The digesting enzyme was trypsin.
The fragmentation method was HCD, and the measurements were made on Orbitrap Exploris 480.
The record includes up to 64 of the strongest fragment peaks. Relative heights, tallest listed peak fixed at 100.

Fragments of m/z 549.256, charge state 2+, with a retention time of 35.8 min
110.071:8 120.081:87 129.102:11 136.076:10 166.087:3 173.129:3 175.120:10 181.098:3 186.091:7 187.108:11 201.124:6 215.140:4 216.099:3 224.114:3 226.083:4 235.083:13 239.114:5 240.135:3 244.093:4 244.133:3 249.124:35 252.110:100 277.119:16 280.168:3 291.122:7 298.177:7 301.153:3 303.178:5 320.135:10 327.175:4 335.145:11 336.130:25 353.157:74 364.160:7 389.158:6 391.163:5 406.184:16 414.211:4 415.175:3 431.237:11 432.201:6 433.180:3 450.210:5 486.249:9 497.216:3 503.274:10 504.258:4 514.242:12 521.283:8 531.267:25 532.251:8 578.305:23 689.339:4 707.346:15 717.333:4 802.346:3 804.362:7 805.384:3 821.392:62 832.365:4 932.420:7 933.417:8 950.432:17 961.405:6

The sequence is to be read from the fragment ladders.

Precursor m/z 549.256, charge 2+, neutral mass 1096.497 Da.

The y series is read from the C-terminus and starts from water plus a proton (19.018):
y1 175.120: +156.102 = R
y2 303.178: +128.058 = Q
y3 431.237: +128.059 = Q
y4 578.305: +147.068 = F
y5 707.346: +129.041 = E
y6 821.392: +114.046 = N
y7 950.432: +129.040 = E
Taking the last y ion from MH+ leaves 147.07 = F

The b ladder begins at 1.007 (a proton) and is read from the N-terminus:
b2 277.119: +276.112 = tentatively E + F, order unknown
b3 391.163: +114.044 = N

FENEFQQR, calculated mass 1096.494 Da, is the peptide that was matched.

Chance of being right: 99%
Fragment matches: imm. F 120.081, y1 175.120, a2 249.124, b2 277.119, y2 303.178, b3 391.163, y3-NH3 414.211, y3 431.237, y4 578.305, y5-H2O 689.339, y5 707.346, y6-NH3 804.362, y6 821.392, y7-H2O 932.420, y7-NH3 933.417, y7 950.432